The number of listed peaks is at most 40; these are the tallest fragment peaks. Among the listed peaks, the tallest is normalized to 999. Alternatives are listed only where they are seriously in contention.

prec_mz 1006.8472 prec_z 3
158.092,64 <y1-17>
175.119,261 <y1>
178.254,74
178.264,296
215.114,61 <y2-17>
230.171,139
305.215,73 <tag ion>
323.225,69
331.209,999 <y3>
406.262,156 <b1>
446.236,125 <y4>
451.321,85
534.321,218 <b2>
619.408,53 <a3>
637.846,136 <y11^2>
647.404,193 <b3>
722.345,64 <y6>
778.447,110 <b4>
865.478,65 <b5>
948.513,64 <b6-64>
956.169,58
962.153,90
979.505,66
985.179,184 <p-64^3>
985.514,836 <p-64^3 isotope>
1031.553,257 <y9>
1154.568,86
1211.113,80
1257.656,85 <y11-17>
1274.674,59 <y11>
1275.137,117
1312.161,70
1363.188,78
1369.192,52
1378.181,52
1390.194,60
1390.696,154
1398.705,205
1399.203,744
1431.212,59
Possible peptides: {"[TMTpro]-TQLMSM[Oxidation]LMMNLESRPVIFEDVGR as its M+1 isotope": 0.75, "[TMTpro]-TQLMSM[Oxidation]LMMN[Deamidated]LESRPVIFEDVGR": 0.05}
Either deamidation, or the instrument picked a heavier isotope.
Measured neutral mass: 3017.520 Da (M+1 peak)

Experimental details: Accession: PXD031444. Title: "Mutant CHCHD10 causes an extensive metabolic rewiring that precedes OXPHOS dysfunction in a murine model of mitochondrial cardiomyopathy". The biological material was derived from Mus musculus. Conditions of this sample: material: heart. The proteins were cleaved with trypsin. Fragmentation: HCD; instrument: Orbitrap Fusion Lumos.